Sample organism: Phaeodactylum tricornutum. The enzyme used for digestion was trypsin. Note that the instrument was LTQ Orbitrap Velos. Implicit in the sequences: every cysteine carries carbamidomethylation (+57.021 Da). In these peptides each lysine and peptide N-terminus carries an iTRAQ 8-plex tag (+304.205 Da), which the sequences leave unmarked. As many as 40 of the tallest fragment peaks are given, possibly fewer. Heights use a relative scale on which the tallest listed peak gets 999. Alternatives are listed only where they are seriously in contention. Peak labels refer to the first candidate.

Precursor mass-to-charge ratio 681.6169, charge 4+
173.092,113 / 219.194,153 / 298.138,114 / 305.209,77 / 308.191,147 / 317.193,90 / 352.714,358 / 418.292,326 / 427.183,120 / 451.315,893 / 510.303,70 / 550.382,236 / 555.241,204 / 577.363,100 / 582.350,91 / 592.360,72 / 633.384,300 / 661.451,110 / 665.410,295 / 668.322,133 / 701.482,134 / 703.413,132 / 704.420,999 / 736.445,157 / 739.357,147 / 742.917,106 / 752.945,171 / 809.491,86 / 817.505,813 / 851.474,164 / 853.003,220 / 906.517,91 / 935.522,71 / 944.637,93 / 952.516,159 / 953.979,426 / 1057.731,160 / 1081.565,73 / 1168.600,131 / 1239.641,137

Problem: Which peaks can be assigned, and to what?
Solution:
PEA internal 298.14
cleaved tag 305.21
b(1) 418.29
PEAE internal 427.18
y(1) 451.32
y(2) 550.38
PEAEQ internal 555.24
b(3) 633.38
y(3) 665.41
PEAEQL internal 668.32
b(4) 704.42
y(4) 736.45
b(5) 817.51
y(5) 851.47
y(6) 952.52
y(15) 2+ 953.98
y(7) 1081.57
y(8) 1168.60
y(9) 1239.64

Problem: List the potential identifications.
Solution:
1) ISQALPEAEQLASETDADVK (confidence 99%)

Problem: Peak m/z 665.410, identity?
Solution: The signal at m/z 665.410 corresponds to y(3), namely the last 3 residues (DVK), charge 1+.